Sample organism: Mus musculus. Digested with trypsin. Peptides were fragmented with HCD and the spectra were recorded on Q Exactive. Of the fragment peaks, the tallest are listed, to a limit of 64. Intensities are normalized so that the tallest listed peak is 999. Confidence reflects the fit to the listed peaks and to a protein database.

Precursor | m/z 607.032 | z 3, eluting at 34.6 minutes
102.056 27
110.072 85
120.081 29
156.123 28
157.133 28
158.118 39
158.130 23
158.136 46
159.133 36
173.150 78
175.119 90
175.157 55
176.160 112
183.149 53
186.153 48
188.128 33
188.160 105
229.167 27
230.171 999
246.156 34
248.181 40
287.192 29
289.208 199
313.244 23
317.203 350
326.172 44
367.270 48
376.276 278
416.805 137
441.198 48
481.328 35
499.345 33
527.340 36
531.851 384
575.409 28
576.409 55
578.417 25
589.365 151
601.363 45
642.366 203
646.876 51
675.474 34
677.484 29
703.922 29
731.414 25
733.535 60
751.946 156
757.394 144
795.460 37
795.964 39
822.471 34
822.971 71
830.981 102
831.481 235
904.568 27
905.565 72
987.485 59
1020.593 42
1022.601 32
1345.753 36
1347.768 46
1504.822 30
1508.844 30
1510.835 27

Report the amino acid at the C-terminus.
Lysine (K)

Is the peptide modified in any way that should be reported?
Modified: yes (a TMT 6/10/11-plex tag on the N-terminus, a TMT 6/10/11-plex tag on K9 and a TMT 6/10/11-plex tag on K10).

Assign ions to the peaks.
imm(E) (102.056); cleaved tag (230.171); a_1 (289.208); b_1 (317.203); int. PLD (326.172); y_2^2 (367.270); y_1 (376.276); y_3^2 (416.805); int. PLDD (441.198); y_4^2 (481.328); a_3 (499.345); b_3 (527.340); y_5^2 (531.851); y_6^2 (589.365); b_4 (642.366); y_7^2 (646.876); y_2 (733.535); y_9^2 (751.946); b_5 (757.394); b_7 (987.485)

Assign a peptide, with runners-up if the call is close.
[+229.1629]-SPLDDTEVK[+229.1629]K[+229.1629] (confident, 99%)